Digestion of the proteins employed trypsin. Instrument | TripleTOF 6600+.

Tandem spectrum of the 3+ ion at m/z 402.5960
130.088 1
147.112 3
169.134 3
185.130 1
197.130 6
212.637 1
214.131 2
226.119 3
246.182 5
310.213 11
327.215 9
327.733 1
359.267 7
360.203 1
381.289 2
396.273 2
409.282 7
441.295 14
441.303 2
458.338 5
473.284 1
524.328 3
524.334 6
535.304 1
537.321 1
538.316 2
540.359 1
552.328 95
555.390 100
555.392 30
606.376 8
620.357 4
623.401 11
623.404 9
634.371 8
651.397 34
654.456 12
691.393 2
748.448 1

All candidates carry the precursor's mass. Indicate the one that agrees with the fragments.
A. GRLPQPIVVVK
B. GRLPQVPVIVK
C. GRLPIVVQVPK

B fits best. Matching b and y ions: 8 for A, 13 for B and 4 for C.

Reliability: high, 99%
Fragment matches: y1-NH3 130.088 | y1 147.112 | VP-CO internal 169.134 | VP internal 197.130 | b4²⁺ 212.637 | b2 214.131 | PQ internal 226.119 | y2 246.182 | PVI internal 310.213 | b3 327.215 | y6²⁺ 327.733 | y3 359.267 | VPVI internal 409.282 | y4 458.338 | a5 524.334 | b5-NH3 535.304 | b5 552.328 | y5 555.390 | a6 623.401 | b6-NH3 634.371 | b6 651.397 | y6 654.456 | b7 748.448